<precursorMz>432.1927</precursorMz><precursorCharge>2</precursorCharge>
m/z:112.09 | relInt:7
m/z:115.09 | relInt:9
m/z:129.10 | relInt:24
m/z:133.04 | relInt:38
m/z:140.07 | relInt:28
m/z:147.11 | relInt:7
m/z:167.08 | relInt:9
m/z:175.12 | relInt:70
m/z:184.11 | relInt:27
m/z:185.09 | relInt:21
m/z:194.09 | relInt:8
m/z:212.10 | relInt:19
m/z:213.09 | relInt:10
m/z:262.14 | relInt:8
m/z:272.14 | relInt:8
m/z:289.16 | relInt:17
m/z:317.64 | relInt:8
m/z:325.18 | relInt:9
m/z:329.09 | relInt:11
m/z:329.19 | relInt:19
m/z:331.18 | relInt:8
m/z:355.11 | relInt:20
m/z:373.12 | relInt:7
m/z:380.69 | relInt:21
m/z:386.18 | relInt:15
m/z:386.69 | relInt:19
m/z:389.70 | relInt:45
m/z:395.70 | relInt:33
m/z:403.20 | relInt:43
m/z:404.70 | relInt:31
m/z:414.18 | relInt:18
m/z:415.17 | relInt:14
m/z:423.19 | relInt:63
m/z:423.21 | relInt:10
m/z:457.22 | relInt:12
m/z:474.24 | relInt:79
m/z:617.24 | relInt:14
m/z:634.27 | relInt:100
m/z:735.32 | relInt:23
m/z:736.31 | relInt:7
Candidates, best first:
1. QTC(+57.02)ANNR (99%)
Modifications: carbamidomethylation on C3
Theoretical neutral mass: 862.3715 Da
Precursor error: -0.8 ppm
Organism: Homo sapiens
Order taken from the database: none
Marked peaks:
112.09: R-NH3 immonium
133.04: C(cam) immonium
175.12: y1
212.10: b2-H2O
213.09: b2-NH3
272.14: y2-NH3
289.16: y2
317.64: y5²⁺
373.12: b3-NH3
386.18: y3-NH3
403.20: y3
423.19: precursor-H2O²⁺
457.22: y4-NH3
474.24: y4
617.24: y5-NH3
634.27: y5
735.32: y6

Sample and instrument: Species: Homo sapiens. Recorded for this sample: clinical group: histologically normal; time: adult; material: prostate; extract: basic reversed-phase peptide fractionation; method: basic reversed-phase fractionation, LTQ Orbitrap Elite; fraction: 07. The proteins underwent trypsin digestion. MS2 fragmentation method: HCD.